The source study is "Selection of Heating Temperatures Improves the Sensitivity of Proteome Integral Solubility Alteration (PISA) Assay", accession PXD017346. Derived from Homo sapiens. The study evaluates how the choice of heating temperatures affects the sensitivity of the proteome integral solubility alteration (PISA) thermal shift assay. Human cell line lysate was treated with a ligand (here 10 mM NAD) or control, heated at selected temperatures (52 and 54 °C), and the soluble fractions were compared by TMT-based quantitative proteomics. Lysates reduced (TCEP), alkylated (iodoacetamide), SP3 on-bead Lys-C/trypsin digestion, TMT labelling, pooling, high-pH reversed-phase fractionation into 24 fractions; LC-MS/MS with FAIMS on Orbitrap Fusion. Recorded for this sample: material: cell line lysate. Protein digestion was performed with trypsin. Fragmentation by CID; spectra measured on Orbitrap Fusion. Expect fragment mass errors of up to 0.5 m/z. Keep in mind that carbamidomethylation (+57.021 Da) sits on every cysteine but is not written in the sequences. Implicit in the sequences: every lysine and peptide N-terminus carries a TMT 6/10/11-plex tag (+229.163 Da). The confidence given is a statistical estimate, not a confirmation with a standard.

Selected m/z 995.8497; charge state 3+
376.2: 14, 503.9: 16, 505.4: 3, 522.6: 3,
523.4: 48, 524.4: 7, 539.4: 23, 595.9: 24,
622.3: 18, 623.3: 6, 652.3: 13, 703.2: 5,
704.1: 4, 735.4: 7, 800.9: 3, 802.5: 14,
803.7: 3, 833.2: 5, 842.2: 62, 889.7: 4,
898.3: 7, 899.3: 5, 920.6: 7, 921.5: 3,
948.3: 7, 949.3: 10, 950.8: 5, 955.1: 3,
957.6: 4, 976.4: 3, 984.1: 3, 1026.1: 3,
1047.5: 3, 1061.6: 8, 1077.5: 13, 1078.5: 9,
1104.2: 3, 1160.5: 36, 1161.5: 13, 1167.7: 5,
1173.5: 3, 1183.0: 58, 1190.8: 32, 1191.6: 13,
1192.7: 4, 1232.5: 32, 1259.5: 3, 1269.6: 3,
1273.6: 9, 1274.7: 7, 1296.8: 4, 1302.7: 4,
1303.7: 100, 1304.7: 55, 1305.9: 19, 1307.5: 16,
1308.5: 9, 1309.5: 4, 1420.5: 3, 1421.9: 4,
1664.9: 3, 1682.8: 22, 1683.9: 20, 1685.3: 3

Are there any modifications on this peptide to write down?
No, none.

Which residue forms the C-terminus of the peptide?
That is lysine (K).

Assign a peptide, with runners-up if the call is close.
VADGMVFGALLPCEECSGQLVFK (prob. 99%)

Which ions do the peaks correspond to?
b11 1303.7, y12(2+) 842.2, b20(2+) 1183.0, b11 isotope 1304.7, y2 523.4, b21(2+) 1232.5, b10 1190.8, b10(2+) 595.9, b9(2+) 539.4, y12 1682.8, y12 isotope 1683.9, y3 622.3, b8(2+) 503.9, y1 376.2, b6 802.5, b11(2+) 652.3, b10 isotope 1191.6, b9 1077.5, b7 949.3, b9 isotope 1078.5, y4 735.4, y6 920.6, y13(2+) 898.3, y2 isotope 524.4, y3 isotope 623.3, b5 703.2, y8 1167.7, y14(2+) 955.1, b6 isotope 803.7

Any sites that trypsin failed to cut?
It has none.

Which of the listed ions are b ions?
b5, b6, b7, b8, b9, b10, b11, b20 and b21.